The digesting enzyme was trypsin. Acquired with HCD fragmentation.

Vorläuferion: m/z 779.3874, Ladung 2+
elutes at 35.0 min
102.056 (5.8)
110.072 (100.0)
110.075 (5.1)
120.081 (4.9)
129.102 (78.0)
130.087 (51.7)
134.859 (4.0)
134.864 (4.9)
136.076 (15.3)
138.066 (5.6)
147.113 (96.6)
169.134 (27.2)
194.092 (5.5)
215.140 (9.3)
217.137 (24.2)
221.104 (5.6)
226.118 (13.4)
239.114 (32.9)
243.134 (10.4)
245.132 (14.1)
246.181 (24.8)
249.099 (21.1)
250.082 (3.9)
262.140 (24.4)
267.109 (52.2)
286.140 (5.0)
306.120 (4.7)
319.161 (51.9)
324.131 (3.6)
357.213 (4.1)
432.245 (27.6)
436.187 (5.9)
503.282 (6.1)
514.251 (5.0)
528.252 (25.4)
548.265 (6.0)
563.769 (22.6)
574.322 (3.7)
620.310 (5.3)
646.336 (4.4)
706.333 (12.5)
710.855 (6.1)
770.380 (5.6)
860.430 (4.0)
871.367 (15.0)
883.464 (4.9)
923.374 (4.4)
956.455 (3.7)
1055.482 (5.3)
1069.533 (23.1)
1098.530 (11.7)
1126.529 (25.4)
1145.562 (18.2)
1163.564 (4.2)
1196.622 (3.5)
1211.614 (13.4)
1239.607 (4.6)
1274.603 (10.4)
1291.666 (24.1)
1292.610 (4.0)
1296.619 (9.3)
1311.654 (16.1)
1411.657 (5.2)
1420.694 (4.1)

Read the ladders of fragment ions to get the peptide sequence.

Precursor m/z 779.3874 at 2+ works out to 1556.760 Da neutral mass.

y series, C-terminal residue first, counted from water plus a proton (19.018):
y1 147.113: +128.095 = K
y2 262.140: +115.027 = D
y3 319.161: +57.021 = G
y4 432.245: +113.084 = L/I
y5 503.282: +71.037 = A
y6 574.322: +71.040 = A
y? 1291.666: +717.344 = a stretch of undetermined residues
y? 1420.694: +129.028 = E
From the last y ion to the intact peptide (MH+): 137.07 = H

b series, read from the N-terminus, beginning at a proton (1.007):
b2 267.109: +266.102 = possibly E + H (order not shown)
b3 324.131: +57.022 = G
b? 871.367: +547.236 = a stretch of undetermined residues
b? 1055.482: +184.115 = possibly A + L/I (order not shown)
b? 1126.529: +71.047 = A
b? 1239.607: +113.078 = L/I
b? 1296.619: +57.012 = G
b? 1411.657: +115.038 = D
Gap between the last b ion and the whole peptide (MH+, less water): 128.10 = K

From b 871.367, y 574.322 and the neutral mass: 113.09 = L/I

So far the sequence reads HEG{547.236}LAALGDK, with masses in place of the unread parts. L = Leu or Ile.

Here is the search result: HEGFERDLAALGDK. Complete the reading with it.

FERD weighs 547.239, for the gap of 547.236.
Peptide mass: 1556.758 Da (calculated).

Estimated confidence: 99%
Assigned peaks:
m/z 102.056: E immonium
m/z 110.072: H immonium
m/z 120.081: F immonium
m/z 129.102: y1-H2O
m/z 130.087: y1-NH3
m/z 147.113: y1
m/z 239.114: a2
m/z 249.099: b2-H2O
m/z 262.140: y2
m/z 267.109: b2
m/z 286.140: LGD internal
m/z 306.120: b3-H2O
m/z 319.161: y3
m/z 324.131: b3
m/z 432.245: y4
m/z 436.187: b7^2+
m/z 503.282: y5
m/z 528.252: b9^2+
m/z 563.769: b10^2+
m/z 574.322: y6
m/z 620.310: b11^2+
m/z 646.336: y12^2+
m/z 706.333: b13^2+
m/z 710.855: y13^2+
m/z 770.380: precursor-H2O^2+
m/z 871.367: b7
m/z 1055.482: b9
m/z 1098.530: a10
m/z 1126.529: b10
m/z 1211.614: a11
m/z 1239.607: b11
m/z 1291.666: y12
m/z 1296.619: b12
m/z 1411.657: b13
m/z 1420.694: y13